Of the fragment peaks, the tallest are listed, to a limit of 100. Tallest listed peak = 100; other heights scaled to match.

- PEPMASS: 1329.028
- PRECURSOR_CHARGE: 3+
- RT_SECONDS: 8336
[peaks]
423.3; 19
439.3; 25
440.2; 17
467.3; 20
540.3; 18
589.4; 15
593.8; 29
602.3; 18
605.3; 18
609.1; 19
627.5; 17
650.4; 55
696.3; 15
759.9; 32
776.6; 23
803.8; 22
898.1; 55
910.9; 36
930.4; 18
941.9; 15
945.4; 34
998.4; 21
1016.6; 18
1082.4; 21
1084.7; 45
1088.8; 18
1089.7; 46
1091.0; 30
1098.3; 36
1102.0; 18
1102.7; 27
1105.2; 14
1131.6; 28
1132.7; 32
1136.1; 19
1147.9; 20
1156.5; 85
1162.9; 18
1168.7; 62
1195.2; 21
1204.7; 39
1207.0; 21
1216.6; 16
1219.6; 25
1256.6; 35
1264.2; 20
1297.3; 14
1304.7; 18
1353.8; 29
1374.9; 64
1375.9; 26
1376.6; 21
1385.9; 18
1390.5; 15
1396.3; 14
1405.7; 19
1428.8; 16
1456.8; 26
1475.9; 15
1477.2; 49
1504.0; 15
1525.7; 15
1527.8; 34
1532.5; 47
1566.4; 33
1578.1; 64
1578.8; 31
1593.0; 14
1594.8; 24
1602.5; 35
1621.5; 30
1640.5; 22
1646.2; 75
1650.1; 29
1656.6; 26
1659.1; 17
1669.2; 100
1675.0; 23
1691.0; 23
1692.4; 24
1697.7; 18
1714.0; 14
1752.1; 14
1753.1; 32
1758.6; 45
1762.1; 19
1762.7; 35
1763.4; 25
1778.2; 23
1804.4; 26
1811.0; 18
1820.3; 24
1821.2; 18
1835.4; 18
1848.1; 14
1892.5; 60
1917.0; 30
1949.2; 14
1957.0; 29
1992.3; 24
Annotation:
  650.4 y6
  1088.8 y10
  1216.6 y11 +K
  609.1 y11 2+
  1374.9 y13 +AS
  1593.0 y15 +AF
  910.9 y18 2+ +GGI
  1949.2 y19 +E
  1105.2 y21 2+ +PY
  1646.2 y31 2+
  1016.6 b10
  1131.6 b11 +D
  1675.0 b16
  1136.1 b33 3+
  1475.9 y28-H2O 2+
  1456.8 b14-H2O
  1102.7 b21-H2O 2+
  1752.1 b34-H2O 2+
  1375.9 y13 M+1
Top candidate: LEAGLPLHGQDLTESITPYEGGIAFASKPLIDADFIGK at M+1 (fairly confident)
Mods: none; Chemical formula: C182H283N43O57; Bonds covered: 13 of 37; From protein: Aminomethyltransferase (gcvT, A6QH81); Residues: 233-270; Precursor neutral mass: 3984.062 Da (M+1 peak); Order not fixed by the main ion series: L1-L7, H8-Q10, L12-I16, P18-Y19, G21-I23, A24-F25, A26-S27, P29-D32, D34-K38

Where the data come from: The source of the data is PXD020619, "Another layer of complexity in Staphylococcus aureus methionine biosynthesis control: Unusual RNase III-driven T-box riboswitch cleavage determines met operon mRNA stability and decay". The analysed material came from Staphylococcus aureus subsp. aureus str. Newman. Cleaved with trypsin. These are CID spectra. Expect fragment mass errors of up to 0.5 m/z.